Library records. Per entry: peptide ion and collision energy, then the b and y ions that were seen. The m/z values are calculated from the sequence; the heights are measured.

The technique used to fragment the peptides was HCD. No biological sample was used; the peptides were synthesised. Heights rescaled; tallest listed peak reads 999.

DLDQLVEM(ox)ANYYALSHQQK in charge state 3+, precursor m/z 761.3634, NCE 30
138.089 20 y2^2+
147.113 100 y1
229.118 999 b2
275.171 100 y2
344.145 519 b3
403.230 150 y3
406.225 30 y7^2+
472.204 549 b4
487.756 30 y8^2+
540.289 370 y4
585.288 360 b5
626.309 80 y10^2+
627.321 689 y5
661.828 200 y11^2+
684.356 70 b6
735.346 350 y12^2+
740.405 410 y6
799.867 639 y13^2+
811.442 739 y7
849.401 739 y14^2+
905.943 340 y15^2+
969.973 70 y16^2+
974.505 759 y8
1027.486 170 y17^2+
1137.569 360 y9
1251.612 290 y10
1322.649 240 y11
1598.727 30 y13

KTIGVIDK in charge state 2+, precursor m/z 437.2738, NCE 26
147.113 210 y1
230.150 70 b2
262.140 240 y2
343.234 70 b3
375.224 180 y3
474.292 30 y4
499.324 80 b5
531.314 340 y5
612.408 60 b6
644.398 589 y6
727.435 260 b7
745.445 999 y7

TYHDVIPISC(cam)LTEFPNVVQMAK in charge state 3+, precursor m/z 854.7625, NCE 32
147.113 80 y1
218.150 90 y2
349.190 170 y3
402.177 100 b3
413.708 290 b7^2+
443.744 230 y8^2+
470.250 90 b8^2+
477.249 250 y4
513.766 40 b9^2+
517.204 210 b4
517.279 70 y9^2+
576.317 260 y5
593.782 70 b10^2+
616.273 579 b5
675.386 70 y6
700.848 50 b12^2+
729.357 989 b6
765.369 20 b13^2+
789.429 120 y7
826.409 90 b7
886.482 999 y8
939.493 180 b8
1026.526 60 b9
1033.550 380 y9
1162.593 170 y10
1186.556 80 b10
1263.640 230 y11
1299.640 40 b11
1376.724 30 y12
1529.730 30 b13
1623.787 30 y14
1676.799 10 b14

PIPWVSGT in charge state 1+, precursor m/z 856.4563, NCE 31
177.087 10 y2
211.144 140 b2
264.119 20 y3
308.197 80 b3
363.187 70 y4
494.276 120 b4
549.267 60 y5
593.345 120 b5
646.320 999 y6
680.377 30 b6
737.398 20 b7
759.404 40 y7

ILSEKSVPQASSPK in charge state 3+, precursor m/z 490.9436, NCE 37
147.113 90 y1
227.175 160 b2
244.166 450 y2
314.207 10 b3
331.198 170 y3
357.693 160 y7^2+
418.230 130 y4
489.267 280 y5
514.790 100 y10^2+
617.325 130 y6
622.828 60 y12^2+
658.377 40 b6
714.378 999 y7
757.445 20 b7
813.446 130 y8
900.479 270 y9
1028.573 60 y10